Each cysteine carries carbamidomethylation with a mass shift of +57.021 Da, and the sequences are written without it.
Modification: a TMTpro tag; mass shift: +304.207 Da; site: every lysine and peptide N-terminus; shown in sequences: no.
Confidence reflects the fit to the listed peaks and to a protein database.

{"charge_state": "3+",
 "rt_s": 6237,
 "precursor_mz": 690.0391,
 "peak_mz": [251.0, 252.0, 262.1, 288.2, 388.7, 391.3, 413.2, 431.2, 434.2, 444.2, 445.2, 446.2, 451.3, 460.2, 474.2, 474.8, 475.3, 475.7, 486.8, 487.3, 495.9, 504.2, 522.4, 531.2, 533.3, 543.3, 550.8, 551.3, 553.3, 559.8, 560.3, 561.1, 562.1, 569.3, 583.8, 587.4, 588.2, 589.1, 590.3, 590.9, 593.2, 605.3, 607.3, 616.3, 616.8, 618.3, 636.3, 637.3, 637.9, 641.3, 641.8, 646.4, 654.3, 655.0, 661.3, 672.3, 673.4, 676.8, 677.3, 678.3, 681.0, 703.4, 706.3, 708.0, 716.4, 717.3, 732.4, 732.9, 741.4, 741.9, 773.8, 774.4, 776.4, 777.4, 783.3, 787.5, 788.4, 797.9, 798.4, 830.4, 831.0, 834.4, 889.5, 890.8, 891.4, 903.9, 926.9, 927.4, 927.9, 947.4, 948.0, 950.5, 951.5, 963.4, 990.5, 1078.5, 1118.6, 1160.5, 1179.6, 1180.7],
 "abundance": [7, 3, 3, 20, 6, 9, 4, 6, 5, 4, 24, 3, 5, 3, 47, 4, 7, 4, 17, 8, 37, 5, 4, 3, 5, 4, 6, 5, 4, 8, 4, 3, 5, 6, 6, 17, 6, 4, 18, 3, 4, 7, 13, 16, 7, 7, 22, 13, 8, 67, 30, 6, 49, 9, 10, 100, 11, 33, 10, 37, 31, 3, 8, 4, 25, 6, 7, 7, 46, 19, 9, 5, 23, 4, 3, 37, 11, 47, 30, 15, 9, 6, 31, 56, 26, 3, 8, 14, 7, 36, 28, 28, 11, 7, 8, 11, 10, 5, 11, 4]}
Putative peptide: EVQDITQYAELWLR 99%
PTMs: only the fixed ones
Formula: C88[13C]7H147N21[15N]2O28
Mass error: -0.3 ppm
Explained intensity: 48%
Bond coverage: 13 of 13
From protein: Uncharacterized protein (KY5_4364, A0A291QCN0)
Position in protein: 313-326
Species: Streptomyces formicae
Precursor neutral mass: 2067.095 Da
Residues the ladder does not order: none
Peak identities:
* 288.2 = y2+
* 434.2 = b1+
* 474.2 = y3+
* 475.7 = y7++
* 495.9 = b6++
* 533.3 = b2+
* 559.8 = b7++
* 569.3 = y4-H2O+
* 587.4 = y4+
* 588.2 = y4+ 13C
* 590.3 = y9++
* 637.9 = y10-H2O++
* 641.3 = b8++
* 661.3 = b3+
* 676.8 = b9++
* 716.4 = y5+
* 717.3 = y5+ 13C
* 741.4 = b10++
* 776.4 = b4+
* 777.4 = b4+ 13C
* 787.5 = y6+
* 788.4 = y6+ 13C
* 797.9 = b11++
* 889.5 = b5+
* 890.8 = b12++
* 947.4 = b13++
* 950.5 = y7+
* 951.5 = y7+ 13C
* 990.5 = b6+
* 1078.5 = y8+
* 1118.6 = b7+
* 1179.6 = y9+
* 1180.7 = y9+ 13C

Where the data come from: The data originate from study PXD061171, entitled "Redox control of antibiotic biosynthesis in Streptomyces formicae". Biological source: Streptomyces formicae. The sample: material: whole-cell biomass; medium: SFM agar; time: 5 days growth. The peptides result from digestion with trypsin. Spectra were acquired by CID fragmentation; the instrument was Orbitrap Eclipse. Fragment masses are of low resolution, good to about 0.5 m/z.